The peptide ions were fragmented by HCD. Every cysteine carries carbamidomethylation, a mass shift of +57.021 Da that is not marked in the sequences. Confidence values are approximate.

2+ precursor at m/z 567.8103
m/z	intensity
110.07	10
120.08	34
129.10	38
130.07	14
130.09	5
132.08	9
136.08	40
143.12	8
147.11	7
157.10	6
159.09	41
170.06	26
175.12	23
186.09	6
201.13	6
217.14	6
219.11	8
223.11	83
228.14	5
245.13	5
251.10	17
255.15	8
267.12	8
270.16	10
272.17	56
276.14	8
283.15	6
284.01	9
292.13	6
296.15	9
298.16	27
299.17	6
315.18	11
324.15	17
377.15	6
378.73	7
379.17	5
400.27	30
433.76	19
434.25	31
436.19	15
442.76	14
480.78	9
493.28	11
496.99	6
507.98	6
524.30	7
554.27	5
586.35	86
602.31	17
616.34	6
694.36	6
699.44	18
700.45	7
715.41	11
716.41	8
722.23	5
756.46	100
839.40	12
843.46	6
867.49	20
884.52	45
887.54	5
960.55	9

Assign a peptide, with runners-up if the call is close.
SYQGIWKPR
Reliability: confident

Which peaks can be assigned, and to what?
  136.08 imm. Y
  159.09 imm. W
  175.12 y1
  186.09 int(QG)
  223.11 a2
  251.10 b2
  255.15 y2-NH3
  272.17 y2
  292.13 int(YQ)
  299.17 int(QGI)
  315.18 int(WK)
  378.73 y6++
  379.17 b3
  400.27 y3
  434.25 y7-NH3++
  436.19 b4
  442.76 y7++
  524.30 y8++
  586.35 y4
  699.44 y5
  756.46 y6
  867.49 y7-NH3
  884.52 y7

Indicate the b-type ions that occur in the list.
b2, b3 and b4.

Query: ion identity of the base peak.
m/z 756.46 is due to y6, that is, the last 6 residues (GIWKPR), charge 1+.